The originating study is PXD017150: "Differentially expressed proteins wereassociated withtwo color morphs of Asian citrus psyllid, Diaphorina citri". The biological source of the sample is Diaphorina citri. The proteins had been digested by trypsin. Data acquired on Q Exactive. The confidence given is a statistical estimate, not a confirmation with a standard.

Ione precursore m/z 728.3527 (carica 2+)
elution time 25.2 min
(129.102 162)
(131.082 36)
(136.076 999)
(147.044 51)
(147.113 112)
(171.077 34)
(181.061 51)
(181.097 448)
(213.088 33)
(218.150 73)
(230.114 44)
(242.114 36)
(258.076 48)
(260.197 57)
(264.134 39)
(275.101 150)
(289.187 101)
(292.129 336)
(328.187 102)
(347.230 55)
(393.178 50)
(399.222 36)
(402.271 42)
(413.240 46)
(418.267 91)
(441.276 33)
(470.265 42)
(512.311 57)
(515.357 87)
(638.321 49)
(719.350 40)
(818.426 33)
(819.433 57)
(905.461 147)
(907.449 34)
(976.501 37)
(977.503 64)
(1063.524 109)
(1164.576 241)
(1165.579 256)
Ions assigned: 136.076 is imm Y, 292.129 is b(2), 1165.579 is y(12) iso1, 1164.576 is y(12), 129.102 is y(1)-H2O, 275.101 is b(2)-NH3, 905.461 is y(9), 147.113 is y(1), 1063.524 is y(11), 418.267 is y(4), 260.197 is y(2), 347.230 is y(3), 393.178 is b(3), 230.114 is QT internal, 719.350 is precursor-H2O^2+, 264.134 is a(2), 976.501 is y(10), 818.426 is y(8)
Best match: YQTSASGDEVASLK (prob. 99%)
Formula: C61H98N16O25
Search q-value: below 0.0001
Measured neutral mass: 1454.691 Da